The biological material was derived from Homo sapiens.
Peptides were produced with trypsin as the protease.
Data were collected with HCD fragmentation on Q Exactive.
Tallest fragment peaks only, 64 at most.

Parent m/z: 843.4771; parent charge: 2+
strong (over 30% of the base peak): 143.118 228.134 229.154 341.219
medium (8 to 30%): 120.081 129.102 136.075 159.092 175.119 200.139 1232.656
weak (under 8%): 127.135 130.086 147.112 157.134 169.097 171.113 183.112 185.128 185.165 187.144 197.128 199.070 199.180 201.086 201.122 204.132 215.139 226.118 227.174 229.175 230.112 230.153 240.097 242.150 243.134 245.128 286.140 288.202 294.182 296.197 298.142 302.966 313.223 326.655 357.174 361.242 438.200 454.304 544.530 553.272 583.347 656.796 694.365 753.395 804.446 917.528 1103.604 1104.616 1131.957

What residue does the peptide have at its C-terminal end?
Lysine, symbol K.

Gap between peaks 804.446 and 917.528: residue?
With a residue mass of 113.084, leucine or isoleucine (L/I) matches the gap of 113.082.

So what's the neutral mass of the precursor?
The calculation (m/z − 1.00728) × 2 returns 1684.940 Da.

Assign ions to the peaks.
y1-H2O = 129.102, y1-NH3 = 130.086, a1 = 143.118, y1 = 147.112, imm. W = 159.092, b1 = 171.113, TV-H2O internal = 183.112, TL-CO internal = 187.144, TL-H2O internal = 197.128, LI-CO internal = 199.180, a2 = 200.139, TV internal = 201.122, TL internal = 215.139, LI internal = 227.174, b2 = 228.134, IE internal = 243.134, a3 = 313.223, b3 = 341.219, LEN internal = 357.174, y3 = 361.242, b4 = 454.304, b5 = 583.347, y7 = 804.446, y8 = 917.528, y9 = 1103.604, y9 isotope = 1104.616, y10 = 1232.656

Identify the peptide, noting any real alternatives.
(+57.02)-LGLIEWLENTVTLK
Chance of being right: 85%
Alternatives: anything else (confidence 15%)